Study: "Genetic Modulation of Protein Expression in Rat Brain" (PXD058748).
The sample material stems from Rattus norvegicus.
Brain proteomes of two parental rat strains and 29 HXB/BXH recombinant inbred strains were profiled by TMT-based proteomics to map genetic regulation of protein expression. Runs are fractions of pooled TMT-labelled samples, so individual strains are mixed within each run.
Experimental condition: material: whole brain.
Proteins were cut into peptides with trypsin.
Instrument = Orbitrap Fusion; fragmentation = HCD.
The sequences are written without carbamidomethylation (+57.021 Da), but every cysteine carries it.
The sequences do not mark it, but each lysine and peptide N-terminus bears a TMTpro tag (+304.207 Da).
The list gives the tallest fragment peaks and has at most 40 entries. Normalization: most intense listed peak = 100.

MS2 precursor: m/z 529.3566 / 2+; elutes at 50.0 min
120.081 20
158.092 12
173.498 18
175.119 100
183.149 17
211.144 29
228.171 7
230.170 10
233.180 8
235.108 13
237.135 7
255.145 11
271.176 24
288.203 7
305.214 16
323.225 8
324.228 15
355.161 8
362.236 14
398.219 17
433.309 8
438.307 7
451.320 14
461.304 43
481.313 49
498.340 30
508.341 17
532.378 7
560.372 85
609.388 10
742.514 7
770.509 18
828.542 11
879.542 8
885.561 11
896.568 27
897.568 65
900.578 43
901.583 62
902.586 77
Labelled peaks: 158.092: y1-NH3, 175.119: y1, 183.149: int(PL-CO), 211.144: int(PL), 271.176: y2-NH3, 288.203: y2, 305.214: intact tag, 324.228: int(PLI), 362.236: b1, 433.309: a2, 461.304: b2, 481.313: y4-NH3, 498.340: y4, 532.378: a3, 560.372: b3, 742.514: a5, 770.509: b5
Putative IDs:
1. GVVPLIR: fairly high
Elemental formula: C43[13C]7H89N11[15N]2O11 | Calculated mass: 1056.6980 Da | Mass error: +0.6 ppm | Intensity explained: 50% | Bond coverage: 5 of 6 | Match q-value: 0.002 | Residues whose order the peaks leave open: P4-L5